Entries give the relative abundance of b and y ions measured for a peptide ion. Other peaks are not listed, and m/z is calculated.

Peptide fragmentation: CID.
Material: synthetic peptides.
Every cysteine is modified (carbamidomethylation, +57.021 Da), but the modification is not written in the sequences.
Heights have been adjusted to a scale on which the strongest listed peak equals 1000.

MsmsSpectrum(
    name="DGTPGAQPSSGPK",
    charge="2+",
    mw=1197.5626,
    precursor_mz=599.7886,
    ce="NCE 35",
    data={274.103: (30, "b3+"), 463.241: (1000, "y10++"), 499.215: (20, "b6+"), 513.764: (40, "y11++"), 572.304: (110, "y6+"), 627.273: (30, "b7+"), 700.362: (50, "y7+"), 771.400: (10, "y8+"), 828.421: (30, "y9+"), 925.474: (140, "y10+")}
)

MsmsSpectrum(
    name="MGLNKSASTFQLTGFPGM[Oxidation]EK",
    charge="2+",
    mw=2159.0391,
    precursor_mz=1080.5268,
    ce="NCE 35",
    data={416.196: (83, "b4+"), 544.291: (167, "b5+"), 577.265: (583, "y5+"), 631.323: (167, "b6+"), 702.360: (333, "b7+"), 724.333: (167, "y6+"), 765.369: (167, "y14++"), 781.355: (500, "y7+"), 789.392: (250, "b8+"), 792.398: (167, "b15++"), 808.885: (83, "y15++"), 872.932: (417, "y16++"), 882.403: (500, "y8+"), 890.440: (167, "b9+"), 929.954: (250, "y17++"), 942.953: (250, "b18++"), 986.496: (333, "y18++"), 995.487: (583, "y9+"), 1007.474: (250, "b19++"), 1015.007: (250, "y19++"), 1037.508: (417, "b10+"), 1123.545: (250, "y10+"), 1165.567: (250, "b11+"), 1270.614: (250, "y11+"), 1278.651: (417, "b12+"), 1371.661: (250, "y12+"), 1379.699: (333, "b13+"), 1458.693: (333, "y13+"), 1529.730: (333, "y14+"), 1583.789: (1000, "b15+"), 1616.762: (583, "y15+")}
)

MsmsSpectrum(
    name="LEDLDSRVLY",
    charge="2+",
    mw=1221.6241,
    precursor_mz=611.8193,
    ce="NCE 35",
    data={182.081: (90, "y1+"), 243.134: (50, "b2+"), 295.165: (420, "y2+"), 358.161: (50, "b3+"), 394.234: (20, "y3+"), 464.740: (440, "b8++"), 471.245: (30, "b4+"), 521.282: (990, "b9++"), 550.335: (20, "y4+"), 555.277: (40, "y9++"), 586.272: (40, "b5+"), 637.367: (50, "y5+"), 752.394: (100, "y6+"), 829.405: (40, "b7+"), 865.478: (30, "y7+"), 928.473: (1000, "b8+"), 980.505: (130, "y8+"), 1041.557: (320, "b9+")}
)